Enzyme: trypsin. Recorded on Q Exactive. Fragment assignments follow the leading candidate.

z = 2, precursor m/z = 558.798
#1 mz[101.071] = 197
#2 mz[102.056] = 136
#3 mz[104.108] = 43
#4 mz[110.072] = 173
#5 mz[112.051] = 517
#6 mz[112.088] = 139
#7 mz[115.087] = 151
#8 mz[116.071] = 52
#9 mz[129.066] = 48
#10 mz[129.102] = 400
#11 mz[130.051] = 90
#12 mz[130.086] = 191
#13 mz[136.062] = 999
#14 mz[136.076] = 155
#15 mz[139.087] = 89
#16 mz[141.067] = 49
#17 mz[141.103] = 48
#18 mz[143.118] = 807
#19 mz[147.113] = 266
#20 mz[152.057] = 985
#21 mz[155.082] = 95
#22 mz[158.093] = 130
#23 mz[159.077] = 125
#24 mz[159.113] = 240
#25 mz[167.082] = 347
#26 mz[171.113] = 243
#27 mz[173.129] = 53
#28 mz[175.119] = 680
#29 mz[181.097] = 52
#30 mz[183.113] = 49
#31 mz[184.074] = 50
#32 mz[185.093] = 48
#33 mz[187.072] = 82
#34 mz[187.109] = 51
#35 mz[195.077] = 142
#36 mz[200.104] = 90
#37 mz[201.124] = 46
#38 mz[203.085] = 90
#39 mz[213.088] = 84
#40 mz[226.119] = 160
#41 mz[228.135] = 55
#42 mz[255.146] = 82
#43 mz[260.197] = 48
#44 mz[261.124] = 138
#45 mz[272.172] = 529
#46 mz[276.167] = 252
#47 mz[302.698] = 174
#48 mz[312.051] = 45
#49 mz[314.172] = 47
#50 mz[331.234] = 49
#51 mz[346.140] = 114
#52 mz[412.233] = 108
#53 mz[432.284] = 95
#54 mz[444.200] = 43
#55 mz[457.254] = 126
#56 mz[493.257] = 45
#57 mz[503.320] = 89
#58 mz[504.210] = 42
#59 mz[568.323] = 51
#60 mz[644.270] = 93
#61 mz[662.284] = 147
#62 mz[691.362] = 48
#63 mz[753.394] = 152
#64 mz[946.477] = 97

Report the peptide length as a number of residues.
Number of residues: 11.

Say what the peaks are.
101.071 (imm Q), 102.056 (imm E), 129.102 (y1-H2O), 130.086 (y1-NH3), 143.118 (a2), 147.113 (y1), 171.113 (b2), 260.197 (y2), 331.234 (y3), 432.284 (y4), 503.320 (y5), 946.477 (y9)

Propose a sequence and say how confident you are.
AVEDAQATALK (99%)